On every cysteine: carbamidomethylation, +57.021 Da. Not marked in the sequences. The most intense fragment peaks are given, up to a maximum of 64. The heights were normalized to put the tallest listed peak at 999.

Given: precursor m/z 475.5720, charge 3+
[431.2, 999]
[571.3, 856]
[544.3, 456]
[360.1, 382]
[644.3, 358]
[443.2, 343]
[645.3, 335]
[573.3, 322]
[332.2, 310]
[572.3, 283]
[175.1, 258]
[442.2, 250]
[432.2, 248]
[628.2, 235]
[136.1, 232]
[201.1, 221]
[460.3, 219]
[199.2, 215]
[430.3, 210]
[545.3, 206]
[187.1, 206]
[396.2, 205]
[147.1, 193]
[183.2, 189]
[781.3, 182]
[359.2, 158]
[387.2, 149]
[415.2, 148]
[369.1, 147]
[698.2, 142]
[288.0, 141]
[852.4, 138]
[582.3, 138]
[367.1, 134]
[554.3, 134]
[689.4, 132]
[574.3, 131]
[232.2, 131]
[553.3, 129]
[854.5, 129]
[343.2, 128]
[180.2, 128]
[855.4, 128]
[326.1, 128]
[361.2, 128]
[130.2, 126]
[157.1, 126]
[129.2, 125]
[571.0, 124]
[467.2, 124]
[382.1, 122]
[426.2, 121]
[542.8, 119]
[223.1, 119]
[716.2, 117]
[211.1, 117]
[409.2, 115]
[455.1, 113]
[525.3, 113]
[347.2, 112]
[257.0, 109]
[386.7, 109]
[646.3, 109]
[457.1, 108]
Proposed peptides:
* LSYDTEATIAQGR | confident
Modified residues: none | Theoretical neutral mass: 1423.6943 Da | Bond coverage: 6 of 12 | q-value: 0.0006 | From protein: Transaldolase (tal, Q119R0) | Protein's organism: Trichodesmium erythraeum | Observed mass: 1423.694 Da | Stretches of unproven order: L1-S2, Y3-T8
What each peak is:
* 136.1 = imm(Y)
* 157.1 = y1-H2O
* 175.1 = y1
* 201.1 = b2
* 232.2 = y2
* 343.2 = y3-NH3
* 360.1 = y3
* 361.2 = y3 13C
* 431.2 = y4
* 432.2 = y4 13C
* 544.3 = y5
* 545.3 = y5 13C

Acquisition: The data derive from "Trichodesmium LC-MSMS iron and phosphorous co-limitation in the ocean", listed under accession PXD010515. The sample analysed here came from Trichodesmium erythraeum IMS101. Sample details: strain: IMS101. The proteins were cleaved with trypsin. The spectra were recorded on Orbitrap Fusion. Fragment tolerance: 0.5 m/z.